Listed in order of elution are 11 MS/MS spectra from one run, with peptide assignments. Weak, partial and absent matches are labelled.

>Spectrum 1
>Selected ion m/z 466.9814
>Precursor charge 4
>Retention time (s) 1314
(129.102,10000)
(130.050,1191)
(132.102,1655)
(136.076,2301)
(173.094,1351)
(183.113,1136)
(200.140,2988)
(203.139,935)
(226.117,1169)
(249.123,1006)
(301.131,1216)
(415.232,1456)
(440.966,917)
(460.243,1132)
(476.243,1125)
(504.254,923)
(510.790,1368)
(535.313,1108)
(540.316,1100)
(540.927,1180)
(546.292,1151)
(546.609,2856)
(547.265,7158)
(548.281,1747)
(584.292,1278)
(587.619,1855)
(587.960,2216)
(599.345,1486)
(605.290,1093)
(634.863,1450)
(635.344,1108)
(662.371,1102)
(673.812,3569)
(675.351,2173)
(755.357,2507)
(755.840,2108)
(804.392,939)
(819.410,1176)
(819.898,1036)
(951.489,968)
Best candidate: NIKYHEEFEKSRMGP
Confidence: 0.99
Labelled peaks: 136.076 imm. Y; 173.094 y2; 200.140 a2; 460.243 y4; 476.243 y8++; 546.609 y13+++; 547.265 y5; 584.292 y14+++; 605.290 y10++; 673.812 y11++; 675.351 y6; 755.357 y12++; 804.392 y7; 819.410 y13++; 951.489 y8

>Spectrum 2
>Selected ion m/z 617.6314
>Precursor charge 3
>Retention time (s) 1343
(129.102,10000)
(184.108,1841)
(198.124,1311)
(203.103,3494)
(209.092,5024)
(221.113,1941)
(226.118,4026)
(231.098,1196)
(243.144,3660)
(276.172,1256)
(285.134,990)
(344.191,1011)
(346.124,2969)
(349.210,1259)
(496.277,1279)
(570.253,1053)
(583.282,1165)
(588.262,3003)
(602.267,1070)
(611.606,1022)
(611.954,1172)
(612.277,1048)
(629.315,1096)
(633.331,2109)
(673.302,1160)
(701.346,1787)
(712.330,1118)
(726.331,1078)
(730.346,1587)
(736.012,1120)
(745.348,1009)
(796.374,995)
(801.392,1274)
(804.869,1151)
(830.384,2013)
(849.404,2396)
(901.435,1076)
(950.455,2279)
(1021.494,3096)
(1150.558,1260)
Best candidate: NKTEDLEATSEHFKTT
Confidence: 0.99
Labelled peaks: 203.103 y2-H2O; 221.113 y2; 226.118 b2-NH3; 231.098 TE internal; 243.144 b2; 276.172 FK internal; 285.134 HF internal; 344.191 b3; 346.124 TED internal; 349.210 y3; 496.277 y4; 570.253 b5-H2O; 588.262 b5; 611.954 precursor-NH3+++; 633.331 y5; 701.346 b6; 745.348 y6-NH3; 796.374 y14-NH3++; 804.869 y14++; 830.384 b7; 849.404 y7; 901.435 b8; 950.455 y8; 1021.494 y9; 1150.558 y10

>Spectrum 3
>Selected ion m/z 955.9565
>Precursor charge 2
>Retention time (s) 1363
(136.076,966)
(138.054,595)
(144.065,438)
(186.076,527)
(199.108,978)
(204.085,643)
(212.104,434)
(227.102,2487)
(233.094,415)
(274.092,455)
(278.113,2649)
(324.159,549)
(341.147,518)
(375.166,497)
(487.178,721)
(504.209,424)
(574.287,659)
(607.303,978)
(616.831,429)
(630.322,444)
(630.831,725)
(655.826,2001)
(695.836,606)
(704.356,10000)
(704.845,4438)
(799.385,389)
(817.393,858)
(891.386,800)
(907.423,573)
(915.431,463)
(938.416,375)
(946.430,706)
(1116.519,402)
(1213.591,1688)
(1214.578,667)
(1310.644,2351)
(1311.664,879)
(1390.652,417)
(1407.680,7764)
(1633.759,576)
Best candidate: YNPEPPPPRTHYSNIE
Confidence: 0.90
Labelled peaks: 136.076 imm. Y; 199.108 PE-CO internal; 212.104 NP internal; 227.102 PE internal; 278.113 b2; 341.147 NPE internal; 375.166 b3; 487.178 b4-NH3; 504.209 b4; 607.303 y10++; 655.826 y11++; 695.836 y12-NH3++; 704.356 y12++; 817.393 y14++; 1213.591 y10; 1310.644 y11; 1390.652 y12-NH3; 1407.680 y12; 1633.759 b14-NH3

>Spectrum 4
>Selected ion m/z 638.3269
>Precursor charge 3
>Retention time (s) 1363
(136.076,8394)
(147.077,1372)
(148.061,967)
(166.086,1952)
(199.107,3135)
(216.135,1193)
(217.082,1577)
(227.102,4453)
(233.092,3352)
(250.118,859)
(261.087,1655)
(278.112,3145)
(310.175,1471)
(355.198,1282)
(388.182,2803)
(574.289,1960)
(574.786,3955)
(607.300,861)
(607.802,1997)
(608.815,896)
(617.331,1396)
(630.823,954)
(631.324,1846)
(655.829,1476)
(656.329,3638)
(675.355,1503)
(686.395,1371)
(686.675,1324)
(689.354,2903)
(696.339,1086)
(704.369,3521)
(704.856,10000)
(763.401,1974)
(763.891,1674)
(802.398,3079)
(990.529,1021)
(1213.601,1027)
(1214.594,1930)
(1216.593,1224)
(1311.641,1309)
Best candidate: SGKDPNHFRPAGLPEKY
Confidence: 0.60
Labelled peaks: 136.076 imm. Y; 147.077 y2-NH3++; 310.175 y2; 355.198 PEK internal; 388.182 b4; 689.354 b13++; 763.401 y13++; 802.398 b15++

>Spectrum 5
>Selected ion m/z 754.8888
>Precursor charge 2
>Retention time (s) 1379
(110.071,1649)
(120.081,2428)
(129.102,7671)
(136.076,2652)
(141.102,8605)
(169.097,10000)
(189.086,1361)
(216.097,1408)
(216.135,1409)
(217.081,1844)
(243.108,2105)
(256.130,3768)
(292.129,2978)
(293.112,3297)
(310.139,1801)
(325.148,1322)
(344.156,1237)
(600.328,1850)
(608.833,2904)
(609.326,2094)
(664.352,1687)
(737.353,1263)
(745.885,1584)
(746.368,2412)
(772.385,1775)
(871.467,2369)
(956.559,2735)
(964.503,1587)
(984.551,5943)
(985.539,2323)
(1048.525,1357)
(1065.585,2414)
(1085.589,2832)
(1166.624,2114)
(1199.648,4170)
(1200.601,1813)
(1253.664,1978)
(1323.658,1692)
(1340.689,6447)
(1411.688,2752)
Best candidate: PASSTTARVITNQY
Confidence: 0.99
Labelled peaks: 136.076 imm. Y; 141.102 a2; 169.097 b2; 189.086 ST internal; 216.097 TN internal; 243.108 NQ internal; 256.130 b3; 292.129 y2-H2O; 293.112 y2-NH3; 310.139 y2; 325.148 b4-H2O; 344.156 TNQ internal; 600.328 b12++; 664.352 b13++; 745.885 precursor-H2O++; 746.368 precursor-NH3++; 772.385 b8; 871.467 b9; 956.559 a10; 964.503 y8; 984.551 b10; 1048.525 y9-NH3; 1065.585 y9; 1085.589 b11; 1166.624 y10; 1199.648 b12; 1253.664 y11; 1323.658 y12-NH3; 1340.689 y12

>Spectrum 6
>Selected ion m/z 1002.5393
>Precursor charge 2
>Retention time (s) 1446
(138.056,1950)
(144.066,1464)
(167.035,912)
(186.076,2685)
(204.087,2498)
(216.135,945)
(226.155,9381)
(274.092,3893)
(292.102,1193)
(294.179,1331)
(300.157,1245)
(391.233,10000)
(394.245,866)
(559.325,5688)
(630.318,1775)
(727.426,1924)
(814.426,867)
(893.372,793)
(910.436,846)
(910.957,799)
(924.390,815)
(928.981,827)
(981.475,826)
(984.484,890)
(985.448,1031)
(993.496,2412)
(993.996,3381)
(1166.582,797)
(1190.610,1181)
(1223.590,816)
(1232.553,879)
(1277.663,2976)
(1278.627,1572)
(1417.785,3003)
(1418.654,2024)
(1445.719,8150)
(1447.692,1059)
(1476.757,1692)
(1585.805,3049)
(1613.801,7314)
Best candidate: LANTQPRGPPASSPAPAPKF
Confidence: 0.90
Labelled peaks: 294.179 y2; 391.233 y3; 394.245 PAPK internal; 559.325 y5; 630.318 b13-H2O++; 727.426 y7; 1190.610 b12; 1277.663 b13

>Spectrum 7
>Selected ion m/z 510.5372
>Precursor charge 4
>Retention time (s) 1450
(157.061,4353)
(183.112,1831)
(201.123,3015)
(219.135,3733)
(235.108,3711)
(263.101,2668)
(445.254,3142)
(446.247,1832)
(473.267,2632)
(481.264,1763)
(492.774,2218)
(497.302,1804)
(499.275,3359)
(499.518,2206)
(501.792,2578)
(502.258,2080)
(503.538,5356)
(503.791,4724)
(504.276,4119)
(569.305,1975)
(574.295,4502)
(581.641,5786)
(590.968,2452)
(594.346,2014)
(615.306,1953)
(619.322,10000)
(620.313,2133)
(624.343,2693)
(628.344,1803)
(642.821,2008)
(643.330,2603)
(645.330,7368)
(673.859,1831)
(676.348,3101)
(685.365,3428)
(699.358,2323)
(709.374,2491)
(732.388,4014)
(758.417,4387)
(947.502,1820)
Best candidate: GVKSTHQAAIVSKIDSRLE
Confidence: 0.90
Labelled peaks: 473.267 b5; 504.276 y4; 628.344 y17+++; 732.388 y6; 947.502 y8

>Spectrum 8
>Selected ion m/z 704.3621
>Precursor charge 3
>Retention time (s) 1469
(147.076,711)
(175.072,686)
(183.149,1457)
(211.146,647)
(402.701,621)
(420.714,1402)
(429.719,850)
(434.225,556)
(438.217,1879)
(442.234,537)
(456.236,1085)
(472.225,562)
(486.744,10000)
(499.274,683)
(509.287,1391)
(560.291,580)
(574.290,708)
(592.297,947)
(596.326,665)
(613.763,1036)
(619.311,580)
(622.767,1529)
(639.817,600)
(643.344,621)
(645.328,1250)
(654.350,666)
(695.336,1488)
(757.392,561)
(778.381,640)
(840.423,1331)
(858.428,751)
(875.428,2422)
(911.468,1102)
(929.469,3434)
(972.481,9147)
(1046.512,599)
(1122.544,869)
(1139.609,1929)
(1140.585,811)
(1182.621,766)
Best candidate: SSTKPAAGGTAPLPPWKSPSSS
Confidence: 0.90
Labelled peaks: 147.076 a2; 175.072 b2; 183.149 PL-CO internal; 211.146 PL internal; 420.714 b10-H2O++; 429.719 b10++; 438.217 y8++; 456.236 b11-H2O++; 486.744 y9++; 509.287 PPWK internal; 574.290 y6-H2O; 592.297 y6; 643.344 b7; 757.392 b9; 778.381 y7; 840.423 b10-H2O; 858.428 b10; 875.428 y8; 911.468 b11-H2O; 929.469 b11; 972.481 y9; 1139.609 b13; 1182.621 y11

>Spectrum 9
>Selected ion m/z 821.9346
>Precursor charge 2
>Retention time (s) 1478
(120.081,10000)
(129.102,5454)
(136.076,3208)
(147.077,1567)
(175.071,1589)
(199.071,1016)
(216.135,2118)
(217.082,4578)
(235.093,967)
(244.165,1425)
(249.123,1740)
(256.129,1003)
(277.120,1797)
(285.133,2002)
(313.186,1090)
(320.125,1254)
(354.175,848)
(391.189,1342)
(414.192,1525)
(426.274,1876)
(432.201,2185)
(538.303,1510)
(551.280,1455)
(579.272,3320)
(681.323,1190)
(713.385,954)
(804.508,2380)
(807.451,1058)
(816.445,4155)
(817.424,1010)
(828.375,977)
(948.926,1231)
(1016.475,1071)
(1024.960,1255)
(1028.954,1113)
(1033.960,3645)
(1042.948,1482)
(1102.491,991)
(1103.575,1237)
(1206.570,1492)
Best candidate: ANPASVSTVPSKLPTSS
Confidence: 0.90
Labelled peaks: 175.071 y2-H2O; 354.175 b4; 391.189 y4; 816.445 y8; 1103.575 y11

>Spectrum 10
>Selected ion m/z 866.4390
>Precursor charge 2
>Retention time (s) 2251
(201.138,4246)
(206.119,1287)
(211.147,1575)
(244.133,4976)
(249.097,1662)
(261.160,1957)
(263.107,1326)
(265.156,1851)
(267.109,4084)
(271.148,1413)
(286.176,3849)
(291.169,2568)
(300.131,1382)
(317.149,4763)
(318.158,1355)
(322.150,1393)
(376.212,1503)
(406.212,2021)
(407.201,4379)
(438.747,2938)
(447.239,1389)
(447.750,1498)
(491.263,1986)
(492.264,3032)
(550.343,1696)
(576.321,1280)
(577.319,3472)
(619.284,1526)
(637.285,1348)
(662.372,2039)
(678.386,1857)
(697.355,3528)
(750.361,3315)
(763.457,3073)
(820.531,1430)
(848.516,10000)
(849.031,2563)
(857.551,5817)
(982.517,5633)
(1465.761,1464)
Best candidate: [Acetyl]-SHPSWLPPKSTGEPLG
Confidence: 0.65
Labelled peaks: 249.097 b2-H2O; 267.109 b2; 286.176 y3; 637.285 b5; 750.361 b6; 982.517 y10; 1465.761 y14

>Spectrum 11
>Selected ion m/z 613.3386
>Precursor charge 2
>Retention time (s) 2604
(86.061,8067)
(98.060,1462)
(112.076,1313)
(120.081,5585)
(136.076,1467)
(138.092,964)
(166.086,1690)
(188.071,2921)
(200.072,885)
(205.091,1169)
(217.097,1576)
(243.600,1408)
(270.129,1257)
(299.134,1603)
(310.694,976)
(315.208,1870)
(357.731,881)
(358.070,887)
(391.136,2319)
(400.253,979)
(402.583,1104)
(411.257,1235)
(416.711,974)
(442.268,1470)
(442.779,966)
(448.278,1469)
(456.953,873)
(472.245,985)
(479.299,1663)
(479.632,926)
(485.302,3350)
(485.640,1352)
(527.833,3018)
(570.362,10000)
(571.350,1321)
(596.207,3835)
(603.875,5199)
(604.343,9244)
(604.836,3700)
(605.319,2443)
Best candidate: unassigned

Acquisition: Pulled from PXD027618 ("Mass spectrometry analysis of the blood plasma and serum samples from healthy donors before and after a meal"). Species: Homo sapiens. Experimental condition: material: blood serum; clinical group: healthy; extract: endogenous peptides (below 10 kDa ultrafiltrate, C18 desalted). The samples were not digested with a protease. Analysis was carried out on Q Exactive HF.